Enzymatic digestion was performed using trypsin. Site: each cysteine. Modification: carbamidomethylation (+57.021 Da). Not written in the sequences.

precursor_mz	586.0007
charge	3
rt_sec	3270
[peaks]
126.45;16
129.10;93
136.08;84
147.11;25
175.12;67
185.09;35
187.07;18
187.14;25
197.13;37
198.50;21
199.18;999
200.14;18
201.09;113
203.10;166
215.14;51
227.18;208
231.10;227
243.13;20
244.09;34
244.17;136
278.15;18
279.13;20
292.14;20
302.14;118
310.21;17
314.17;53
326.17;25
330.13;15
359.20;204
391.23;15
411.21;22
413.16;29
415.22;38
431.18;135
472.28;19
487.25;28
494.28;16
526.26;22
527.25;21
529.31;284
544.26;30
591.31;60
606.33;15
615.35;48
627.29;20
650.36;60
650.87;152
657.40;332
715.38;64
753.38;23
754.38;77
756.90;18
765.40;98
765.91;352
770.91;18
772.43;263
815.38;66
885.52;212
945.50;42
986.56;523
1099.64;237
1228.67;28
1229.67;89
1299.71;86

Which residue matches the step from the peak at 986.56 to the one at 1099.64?
For a gap of 113.08, the match is leucine or isoleucine (L/I), with residue mass 113.08.

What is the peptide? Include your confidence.
LITEAELTLDKGLPSR [99%]

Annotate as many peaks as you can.
175.12 (y(1)), 359.20 (y(3)), 472.28 (y(4)), 529.31 (y(5)), 657.40 (y(6)), 772.43 (y(7)), 885.52 (y(8)), 986.56 (y(9)), 1099.64 (y(10)), 1228.67 (y(11)), 1299.71 (y(12)), 650.36 (y(12)++), 765.40 (y(14)++), 227.18 (b(2)), 606.33 (y(11)-NH3++), 756.90 (y(14)-NH3++), 310.21 (b(3)-H2O), 199.18 (a(2)), 185.09 (internal PS), 187.14 (internal IT-CO), 197.13 (internal IT-H2O), 201.09 (internal EA), 203.10 (internal TE-CO), 215.14 (internal IT), 231.10 (internal TE), 243.13 (internal EL), 302.14 (internal TEA), 314.17 (internal AEL), 330.13 (internal EAE), 415.22 (internal ITEA), 431.18 (internal TEAE)

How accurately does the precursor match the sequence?
Theoretical m/z = 585.9999, thus error = +1.4 ppm.

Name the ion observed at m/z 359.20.
m/z 359.20: y(3), the last 3 residues (PSR), charge 1+.

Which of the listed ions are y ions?
y1, y3, y4, y5, y6, y7, y8, y9, y10, y11, y12 and y14.